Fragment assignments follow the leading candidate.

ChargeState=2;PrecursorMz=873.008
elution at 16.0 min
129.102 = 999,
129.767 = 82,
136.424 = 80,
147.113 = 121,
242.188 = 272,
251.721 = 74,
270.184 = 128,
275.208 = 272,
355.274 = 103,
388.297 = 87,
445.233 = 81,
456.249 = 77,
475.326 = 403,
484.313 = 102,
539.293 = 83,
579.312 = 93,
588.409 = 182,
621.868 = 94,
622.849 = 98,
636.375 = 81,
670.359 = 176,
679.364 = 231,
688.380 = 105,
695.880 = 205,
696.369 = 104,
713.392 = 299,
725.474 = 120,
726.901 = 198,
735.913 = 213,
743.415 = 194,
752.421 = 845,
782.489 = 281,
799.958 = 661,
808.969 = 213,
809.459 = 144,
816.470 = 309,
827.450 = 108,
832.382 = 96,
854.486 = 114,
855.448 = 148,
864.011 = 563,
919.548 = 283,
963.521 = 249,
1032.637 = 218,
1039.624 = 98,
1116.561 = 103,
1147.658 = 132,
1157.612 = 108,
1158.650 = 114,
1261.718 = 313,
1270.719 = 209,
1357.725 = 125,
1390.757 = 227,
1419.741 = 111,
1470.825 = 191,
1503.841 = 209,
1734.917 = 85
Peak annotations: 147.113 is y1, 275.208 is y2, 388.297 is y3, 475.326 is y4, 588.409 is y5, 725.474 is y6, 782.489 is y7, 919.548 is y8, 1032.637 is y9, 1147.658 is y10, 1261.718 is y11, 1390.757 is y12, 695.880 is y12++, 1503.841 is y13, 752.421 is y13++, 816.470 is y14++, 242.188 is b2, 355.274 is b3, 484.313 is b4, 713.392 is b6, 963.521 is b8, 1157.612 is b10, 579.312 is b10++, 1270.719 is b11, 1357.725 is b12, 679.364 is b12++, 1470.825 is b13, 735.913 is b13++, 799.958 is b14++, 129.102 is y1-H2O, 622.849 is y11-NH3++, 743.415 is y13-H2O++, 696.369 is b6-NH3, 809.459 is b7-NH3, 670.359 is b12-H2O++, 726.901 is b13-H2O++, 864.011 is precursor-H2O++, 445.233 is internal-LHGH
Best hit: IKIENDLHGHISLKK [99%]
Molecular formula: C78H133N23O22 | Matched intensity: 83% | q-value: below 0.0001 | Neutral mass: 1744.001 Da | Order not fixed by the main ion series: none

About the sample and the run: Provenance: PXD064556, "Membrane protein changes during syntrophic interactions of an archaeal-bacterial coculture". Species listed for the study: Nitratidesulfovibrio vulgaris str. Hildenborough and Methanococcus maripaludis S2. Experimental condition: treatment: monoculture; material: whole cells; medium: CCMA medium, anaerobic, 37 °C; time: stationary phase. Proteins were cut into peptides with trypsin. MS instrument: Orbitrap Exploris 480 | fragmentation: HCD.